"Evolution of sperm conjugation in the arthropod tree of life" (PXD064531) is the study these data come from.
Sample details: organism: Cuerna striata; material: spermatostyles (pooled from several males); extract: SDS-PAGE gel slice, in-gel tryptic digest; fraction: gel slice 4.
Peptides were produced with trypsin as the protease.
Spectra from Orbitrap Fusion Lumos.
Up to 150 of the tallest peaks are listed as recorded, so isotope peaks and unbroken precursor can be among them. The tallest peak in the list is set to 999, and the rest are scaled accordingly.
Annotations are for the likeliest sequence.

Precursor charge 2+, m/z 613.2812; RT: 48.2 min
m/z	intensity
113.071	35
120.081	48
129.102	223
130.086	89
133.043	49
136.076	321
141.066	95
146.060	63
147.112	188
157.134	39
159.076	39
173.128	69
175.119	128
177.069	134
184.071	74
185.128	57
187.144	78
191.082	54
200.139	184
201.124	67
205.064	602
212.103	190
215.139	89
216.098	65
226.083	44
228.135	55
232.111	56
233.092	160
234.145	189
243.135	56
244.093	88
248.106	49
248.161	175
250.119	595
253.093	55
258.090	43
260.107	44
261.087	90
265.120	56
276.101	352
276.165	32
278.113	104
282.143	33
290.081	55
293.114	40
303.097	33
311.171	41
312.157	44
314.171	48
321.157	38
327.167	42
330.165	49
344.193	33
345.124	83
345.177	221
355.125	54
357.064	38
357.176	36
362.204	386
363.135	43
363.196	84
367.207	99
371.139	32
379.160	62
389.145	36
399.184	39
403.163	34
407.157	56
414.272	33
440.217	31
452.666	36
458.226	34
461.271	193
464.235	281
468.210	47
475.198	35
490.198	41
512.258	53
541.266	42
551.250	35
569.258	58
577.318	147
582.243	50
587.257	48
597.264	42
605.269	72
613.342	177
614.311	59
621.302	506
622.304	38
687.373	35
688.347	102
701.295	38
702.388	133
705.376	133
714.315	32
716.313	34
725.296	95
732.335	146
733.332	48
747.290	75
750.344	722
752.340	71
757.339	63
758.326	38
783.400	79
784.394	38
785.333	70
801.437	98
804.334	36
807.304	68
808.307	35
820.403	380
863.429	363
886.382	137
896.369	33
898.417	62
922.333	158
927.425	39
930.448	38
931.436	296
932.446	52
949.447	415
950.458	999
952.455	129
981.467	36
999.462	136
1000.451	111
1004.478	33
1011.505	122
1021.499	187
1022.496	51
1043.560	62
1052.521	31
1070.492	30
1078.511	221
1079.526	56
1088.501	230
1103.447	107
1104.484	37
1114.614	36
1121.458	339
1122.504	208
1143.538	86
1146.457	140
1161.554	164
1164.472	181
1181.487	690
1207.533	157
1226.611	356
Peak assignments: 950.458 -> y8+, 750.344 -> y6+, 205.064 -> b2+, 621.302 -> y5+, 362.204 -> y3+, 863.429 -> y7+, 276.101 -> b3+, 129.102 -> y1-H2O+, 345.177 -> y3-NH3+, 1078.511 -> y10+, 461.271 -> y4+, 212.103 -> b3-CH4SO+, 147.112 -> y1+, 1021.499 -> y9+, 248.161 -> y2+, 732.335 -> y6-H2O+, 177.069 -> a2+, 141.066 -> b2-CH4SO+, 130.086 -> y1-NH3+, 345.124 -> b4-H2O+, 216.098 -> internal-GAS, 1022.496 -> y9+ isotope, 133.043 -> immonium C(cam), 248.106 -> a3+, 330.165 -> internal-SLE, 312.157 -> internal-SLE-H2O, 363.135 -> b4+, 258.090 -> b3-H2O+, 490.198 -> internal-SLEC[Carbamidomethyl], 701.295 -> b7-CH4SO+, 622.304 -> y5+ isotope, 475.198 -> internal-C[Carbamidomethyl]VNT, 403.163 -> internal-LEC[Carbamidomethyl], 344.193 -> y3-H2O+, 1004.478 -> y9-NH3+
Peptide matches:
#1 M[Oxidation]GASLEC[Carbamidomethyl]VNTK (confidence 0.99)
PTMs: oxidation on M1 and carbamidomethylation on C7
Molecular formula: C48H84N14O19S2
Matched intensity: 37%
Backbone bonds with an ion: 10 of 10
Precursor neutral mass: 1224.548 Da
Stretches of unproven order: none
Looks chimeric with: NYEDQLTESK, charge 2, m/z 613.78; its peaks: 234.145 -> y2+, 278.113 -> b2+, 407.157 -> b3+, 464.235 -> y4+, 577.318 -> y5+, 705.376 -> y6+, 820.403 -> y7+, 949.447 -> y8+